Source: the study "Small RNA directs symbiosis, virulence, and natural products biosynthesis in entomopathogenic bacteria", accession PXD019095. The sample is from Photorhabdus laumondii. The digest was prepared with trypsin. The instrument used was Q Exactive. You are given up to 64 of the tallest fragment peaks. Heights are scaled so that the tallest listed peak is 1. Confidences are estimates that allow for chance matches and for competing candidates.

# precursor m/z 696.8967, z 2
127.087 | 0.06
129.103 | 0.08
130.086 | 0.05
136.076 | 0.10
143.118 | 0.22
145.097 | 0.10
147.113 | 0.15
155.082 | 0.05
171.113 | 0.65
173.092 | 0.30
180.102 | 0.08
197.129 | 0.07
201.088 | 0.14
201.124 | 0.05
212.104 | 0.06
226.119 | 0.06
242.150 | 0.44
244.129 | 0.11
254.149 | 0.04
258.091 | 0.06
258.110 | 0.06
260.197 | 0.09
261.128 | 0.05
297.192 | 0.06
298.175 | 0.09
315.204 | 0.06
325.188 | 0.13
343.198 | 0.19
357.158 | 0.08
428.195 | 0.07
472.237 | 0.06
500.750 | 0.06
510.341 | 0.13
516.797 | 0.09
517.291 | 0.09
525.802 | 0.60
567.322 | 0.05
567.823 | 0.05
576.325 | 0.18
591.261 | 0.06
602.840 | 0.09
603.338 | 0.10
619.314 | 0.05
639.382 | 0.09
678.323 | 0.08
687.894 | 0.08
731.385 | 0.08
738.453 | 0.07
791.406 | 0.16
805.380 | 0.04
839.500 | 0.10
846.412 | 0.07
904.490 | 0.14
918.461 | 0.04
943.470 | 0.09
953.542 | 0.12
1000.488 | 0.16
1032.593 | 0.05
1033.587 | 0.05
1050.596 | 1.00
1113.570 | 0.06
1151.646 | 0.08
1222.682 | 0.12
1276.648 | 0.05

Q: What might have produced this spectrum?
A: VAATPNTVEHLLK [almost certain]

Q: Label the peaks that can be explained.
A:
1050.596 y_9+
171.113 b_2+
525.802 y_9++
242.150 b_3+
173.092 int(AT)
143.118 a_2+
343.198 b_4+
576.325 y_10++
147.113 y_1+
510.341 y_4+
325.188 b_4-H2O+
1222.682 y_11+
953.542 y_8+
244.129 int(AAT)
839.500 y_7+
603.338 y_11-H2O++ isotope
145.097 int(AT-CO)
602.840 y_11-H2O++
517.291 y_9-NH3++
516.797 y_9-H2O++
260.197 y_2+
639.382 y_5+
129.103 y_1-H2O+
678.323 int(PNTVEH)
1151.646 y_10+
687.894 prec-H2O++
738.453 y_6+
315.204 a_4+
212.104 int(PN)
226.119 int(AAT-H2O)
1033.587 y_9-H2O+ isotope
1032.593 y_9-H2O+
130.086 y_1-NH3+
201.124 int(TV)
155.082 int(AT-H2O)
Probably mixed in: AEGEPC(cam)VAYIGPDGAGHYVK (3+), giving b_2+ 201.088, b_3+ 258.110, y_7+ 731.385, y_8+ 846.412, y_9+ 943.470, y_10+ 1000.488, y_11+ 1113.570, y_12+ 1276.648